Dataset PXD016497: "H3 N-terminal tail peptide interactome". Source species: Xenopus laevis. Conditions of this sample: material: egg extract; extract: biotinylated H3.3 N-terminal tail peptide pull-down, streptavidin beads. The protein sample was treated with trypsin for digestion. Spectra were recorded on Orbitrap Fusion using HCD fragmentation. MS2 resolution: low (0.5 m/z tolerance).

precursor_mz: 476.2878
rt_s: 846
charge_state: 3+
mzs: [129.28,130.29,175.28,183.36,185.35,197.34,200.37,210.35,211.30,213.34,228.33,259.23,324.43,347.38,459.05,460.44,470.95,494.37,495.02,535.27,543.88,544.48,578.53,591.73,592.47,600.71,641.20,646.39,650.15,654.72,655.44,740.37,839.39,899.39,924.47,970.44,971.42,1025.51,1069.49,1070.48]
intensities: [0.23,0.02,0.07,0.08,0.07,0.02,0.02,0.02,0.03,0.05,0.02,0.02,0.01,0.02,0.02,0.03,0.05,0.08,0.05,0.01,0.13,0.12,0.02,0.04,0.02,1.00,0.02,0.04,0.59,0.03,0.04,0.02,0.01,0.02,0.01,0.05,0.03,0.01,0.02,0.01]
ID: KVLVANRGEIATR
Estimated probability: 99%
PTMs: none | Formula: C61H111N21O18 | Calculated monoisotopic mass: 1425.8416 Da | Precursor error: -0.0 ppm | Matched intensity: 61% | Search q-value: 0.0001
Peak labels:
m/z 175.28: y1
m/z 460.44: y4
m/z 646.39: y6
m/z 459.05: y8++
m/z 543.88: y10++
m/z 600.71: y11++
m/z 650.15: y12++
m/z 211.30: b2-NH3